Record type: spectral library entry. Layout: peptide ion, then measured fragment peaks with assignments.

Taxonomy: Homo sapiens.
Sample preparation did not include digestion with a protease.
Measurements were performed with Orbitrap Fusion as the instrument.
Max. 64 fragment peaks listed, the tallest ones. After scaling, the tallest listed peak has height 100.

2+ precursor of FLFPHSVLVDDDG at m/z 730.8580
110.071   1 immonium H, 120.080   16 immonium F,
129.102   2, 141.102   1,
143.117   1, 155.081   2,
159.091   5, 169.096   1,
173.484   6, 185.164   1,
191.066   2 y2+, 231.060   3,
233.164   12 a2+, 235.118   4,
240.133   2, 257.197   1,
261.159   8 b2+, 285.086   2,
302.113   3, 306.092   1 y3+,
346.088   2, 357.190   1,
400.217   3, 415.196   2,
421.118   2 y4+, 437.254   1,
447.235   2, 562.266   2,
635.830   1 b11++, 638.336   1,
643.673   3, 644.008   4,
672.308   2, 675.350   2,
676.352   3, 693.341   3 b12++,
711.360   1 b6-H2O+, 712.897   1,
748.398   1, 749.403   2,
756.905   4, 810.222   1,
828.441   1 b7+, 862.475   2,
866.738   1, 941.523   4 b8+,
1032.580   8, 1040.588   10 b9+,
1053.485   2 y10+, 1119.223   1,
1460.697   100 p+, 1513.813   34,
1626.895   6, 1741.927   11,
1928.009   5, 1929.007   32
Probability: 99%